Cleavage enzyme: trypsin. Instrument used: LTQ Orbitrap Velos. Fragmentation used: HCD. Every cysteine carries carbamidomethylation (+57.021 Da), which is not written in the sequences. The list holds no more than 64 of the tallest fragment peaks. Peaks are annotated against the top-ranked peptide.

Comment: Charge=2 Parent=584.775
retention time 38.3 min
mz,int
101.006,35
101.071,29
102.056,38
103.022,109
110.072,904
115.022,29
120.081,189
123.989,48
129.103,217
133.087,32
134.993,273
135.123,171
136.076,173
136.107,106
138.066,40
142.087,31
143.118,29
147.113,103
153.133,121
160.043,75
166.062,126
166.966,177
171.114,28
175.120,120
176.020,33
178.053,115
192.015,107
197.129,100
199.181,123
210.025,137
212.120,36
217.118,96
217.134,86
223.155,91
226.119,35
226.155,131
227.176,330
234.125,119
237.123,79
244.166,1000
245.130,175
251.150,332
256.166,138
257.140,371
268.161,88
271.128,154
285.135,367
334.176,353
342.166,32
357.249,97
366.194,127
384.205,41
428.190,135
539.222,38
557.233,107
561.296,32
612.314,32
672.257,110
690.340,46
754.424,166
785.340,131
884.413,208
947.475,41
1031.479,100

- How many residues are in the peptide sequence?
  Length: 9 residues.

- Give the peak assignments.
  y1+ +K[Label:13C(6)] 153.133; y2+ +D 268.161; y3+ +C 428.190; y4+ +E 557.233; y5+ +D 672.257; y6+ +L 785.340; y7+ +V 884.413; y8+ +F 1031.479; b2+ +HF 285.135; b3+ +V 384.205; b5+ +LD 612.314; y1-H2O+ 135.123; y1-NH3+ 136.107; y4-H2O+ 539.222; b3-H2O+ 366.194; a2+ 257.140; immonium E 102.056; immonium H 110.072; immonium F 120.081

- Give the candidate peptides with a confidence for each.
  HFVLDECDK[Label:13C(6)] (very strong)